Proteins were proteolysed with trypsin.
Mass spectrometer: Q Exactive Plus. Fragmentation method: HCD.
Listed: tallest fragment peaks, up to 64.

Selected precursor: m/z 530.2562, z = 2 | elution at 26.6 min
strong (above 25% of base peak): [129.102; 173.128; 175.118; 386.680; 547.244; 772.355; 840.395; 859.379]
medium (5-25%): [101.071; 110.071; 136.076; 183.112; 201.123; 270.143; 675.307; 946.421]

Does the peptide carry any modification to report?
No, nothing to report.

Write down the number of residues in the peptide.
Number of residues: 10.

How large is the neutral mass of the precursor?
The calculation (m/z − 1.00728) × 2 returns 1058.498 Da.

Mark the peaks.
175.118 (y1 +R); 547.244 (y5); 675.307 (y6 +Q); 772.355 (y7 +P); 386.680 (y7^2); 859.379 (y8 +S); 946.421 (y9 +S); 201.123 (b2 +LS); 183.112 (b2-H2O); 270.143 (b3-H2O); 173.128 (a2); 101.071 (Q immonium)

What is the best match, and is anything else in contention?
LSSPQGEGER
P(correct): 99%
Could also be: n/a

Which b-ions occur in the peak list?
b2.

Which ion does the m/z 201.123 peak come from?
What appears at m/z 201.123 is b2, namely the first 2 residues (LS), charge 1+.

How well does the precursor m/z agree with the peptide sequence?
The error is -1.3 ppm relative to the theoretical m/z of 530.2569.